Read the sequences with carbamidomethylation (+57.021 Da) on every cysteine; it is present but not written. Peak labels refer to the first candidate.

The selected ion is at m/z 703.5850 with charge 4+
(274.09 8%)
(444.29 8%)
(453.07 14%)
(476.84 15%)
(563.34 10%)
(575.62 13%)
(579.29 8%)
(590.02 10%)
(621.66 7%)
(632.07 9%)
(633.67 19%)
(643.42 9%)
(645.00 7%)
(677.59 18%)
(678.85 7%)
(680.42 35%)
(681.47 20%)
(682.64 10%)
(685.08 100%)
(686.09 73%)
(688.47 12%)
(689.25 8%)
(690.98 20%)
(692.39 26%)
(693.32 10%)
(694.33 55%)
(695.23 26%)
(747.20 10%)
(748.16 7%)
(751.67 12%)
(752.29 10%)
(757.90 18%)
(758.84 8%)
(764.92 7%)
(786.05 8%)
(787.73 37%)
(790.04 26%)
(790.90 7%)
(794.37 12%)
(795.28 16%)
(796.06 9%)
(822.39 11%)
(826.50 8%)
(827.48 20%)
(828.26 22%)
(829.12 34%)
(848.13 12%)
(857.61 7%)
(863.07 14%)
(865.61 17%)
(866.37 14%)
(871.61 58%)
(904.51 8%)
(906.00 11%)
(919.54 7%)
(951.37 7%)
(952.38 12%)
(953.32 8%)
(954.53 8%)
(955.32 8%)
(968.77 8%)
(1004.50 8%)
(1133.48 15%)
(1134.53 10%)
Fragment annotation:
mz,ion
871.61,y24+++
863.07,y15++
848.13,b16++
794.37,y14++ or b22+++
747.20,y7 or b7
1004.50,y9 or y18++
444.29,b4
968.77,b18++
904.51,b17++
857.61,y8-H2O
Putative peptide: AKEDDTSGPSVHGNWIIEKEDAAGER
Assignment confidence: high
Precursor error: +0.1 ppm
Matched intensity: 14%
Bonds covered: 6 of 25
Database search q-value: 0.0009
Protein: 4-alpha-glucanotransferase (CHLRE_02g095126v5, A0A2K3E1T5)
Organism: Chlamydomonas reinhardtii
Residues whose order the peaks leave open: A1-K2, E3-D4, D5-V11, H12-I16, K19-R26

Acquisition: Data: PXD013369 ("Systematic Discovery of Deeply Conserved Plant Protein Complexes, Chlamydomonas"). The biological material was derived from Chlamydomonas reinhardtii. Recorded for this sample: run type: fraction series; strain: UTEX 2337 (cell wall-less); material: whole cells; extract: nuclear extract (CelLytic PN kit); method: size exclusion fractionation (BioSep-SEC-s4000), Orbitrap Fusion; fraction: 14. Protease used: trypsin. Fragment masses are of low resolution, good to about 0.5 m/z.